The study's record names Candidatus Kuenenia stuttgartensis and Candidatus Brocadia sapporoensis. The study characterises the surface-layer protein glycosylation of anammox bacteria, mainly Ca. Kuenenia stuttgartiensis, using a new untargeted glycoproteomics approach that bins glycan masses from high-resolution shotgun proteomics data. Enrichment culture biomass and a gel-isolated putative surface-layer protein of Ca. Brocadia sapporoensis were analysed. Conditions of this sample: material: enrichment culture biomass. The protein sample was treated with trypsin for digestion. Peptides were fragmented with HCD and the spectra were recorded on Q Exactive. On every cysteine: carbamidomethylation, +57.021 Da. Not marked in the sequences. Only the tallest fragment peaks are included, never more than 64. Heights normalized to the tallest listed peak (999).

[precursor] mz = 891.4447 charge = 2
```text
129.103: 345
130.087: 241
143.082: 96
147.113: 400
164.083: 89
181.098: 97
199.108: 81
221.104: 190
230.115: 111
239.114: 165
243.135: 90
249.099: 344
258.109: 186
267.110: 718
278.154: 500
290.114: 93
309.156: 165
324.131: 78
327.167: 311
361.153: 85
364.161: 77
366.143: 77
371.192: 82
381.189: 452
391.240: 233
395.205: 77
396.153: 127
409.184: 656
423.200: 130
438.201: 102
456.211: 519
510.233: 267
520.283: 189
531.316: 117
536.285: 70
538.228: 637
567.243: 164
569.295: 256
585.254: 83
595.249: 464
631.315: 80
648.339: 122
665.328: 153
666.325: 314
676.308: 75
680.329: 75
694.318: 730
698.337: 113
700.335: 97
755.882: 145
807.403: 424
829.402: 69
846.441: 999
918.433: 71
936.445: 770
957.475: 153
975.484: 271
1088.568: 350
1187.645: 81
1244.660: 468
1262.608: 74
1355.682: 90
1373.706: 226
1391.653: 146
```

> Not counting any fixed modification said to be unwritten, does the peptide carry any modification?
No reportable modification.

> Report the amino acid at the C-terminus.
Lysine (K)

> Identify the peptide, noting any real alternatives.
AAEHEGVIEPTQELMK
P(correct): 0.99
Other contenders: none

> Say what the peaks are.
129.10 [y1-H2O], 130.09 [y1-NH3], 143.08 [b2], 147.11 [y1], 181.10 [internal-PT-H2O], 199.11 [internal-PT], 230.12 [internal-TQ], 239.11 [internal-EH-CO], 243.14 [internal-IE], 249.10 [internal-EH-H2O], 258.11 [internal-QE], 267.11 [internal-EH], 278.15 [y2], 309.16 [internal-PTQ-H2O], 324.13 [internal-HEG], 327.17 [internal-PTQ], 371.19 [internal-QEL], 381.19 [a4], 391.24 [y3], 396.15 [internal-EHE], 409.18 [b4], 423.20 [internal-HEGV], 456.21 [internal-EPTQ], 510.23 [a5], 520.28 [y4], 538.23 [b5], 569.30 [internal-PTQEL], 595.25 [b6], 631.32 [y5-NH3], 648.34 [y5], 666.33 [a7], 676.31 [b7-H2O], 694.32 [b7], 700.34 [internal-PTQELM], 755.88 [y13²⁺], 807.40 [b8], 846.44 [y7], 918.43 [b9-H2O], 936.45 [b9], 957.48 [y8-H2O], 975.48 [y8], 1088.57 [y9], 1187.65 [y10], 1244.66 [y11], 1262.61 [b12], 1355.68 [y12-H2O], 1373.71 [y12], 1391.65 [b13]